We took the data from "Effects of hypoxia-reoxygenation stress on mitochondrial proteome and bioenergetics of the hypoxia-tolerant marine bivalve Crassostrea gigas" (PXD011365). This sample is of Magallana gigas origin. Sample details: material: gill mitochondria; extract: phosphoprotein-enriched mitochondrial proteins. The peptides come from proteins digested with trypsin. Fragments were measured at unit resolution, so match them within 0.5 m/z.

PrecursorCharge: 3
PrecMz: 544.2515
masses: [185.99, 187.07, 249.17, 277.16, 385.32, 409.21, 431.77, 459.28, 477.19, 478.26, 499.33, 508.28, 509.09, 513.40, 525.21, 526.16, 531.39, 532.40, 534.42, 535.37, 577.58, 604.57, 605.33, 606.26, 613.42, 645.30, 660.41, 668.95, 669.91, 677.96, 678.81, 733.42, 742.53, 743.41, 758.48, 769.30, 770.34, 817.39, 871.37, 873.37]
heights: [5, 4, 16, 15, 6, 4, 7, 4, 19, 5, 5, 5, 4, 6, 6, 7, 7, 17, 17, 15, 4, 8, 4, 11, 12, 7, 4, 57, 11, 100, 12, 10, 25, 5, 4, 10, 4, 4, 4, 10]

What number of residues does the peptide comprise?
A total of 13 residues.

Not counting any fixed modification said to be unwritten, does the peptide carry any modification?
Yes. Reportable: carbamidomethylation on C12.

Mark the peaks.
477.19 is y4, 606.26 is y5, 769.30 is y6, 385.32 is y6^2, 613.42 is y10^2, 677.96 is y11^2, 742.53 is y12^2, 277.16 is b2, 534.42 is b4, 733.42 is b6, 431.77 is b7^2, 513.40 is b8^2, 459.28 is y4-H2O, 604.57 is y10-H2O^2, 668.95 is y11-H2O^2, 645.30 is b5-NH3, 249.17 is a2, 478.26 is y4+i, 770.34 is y6+i

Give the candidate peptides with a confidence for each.
FEEQKAEYEGLC[+57.0215]K - confident, 99%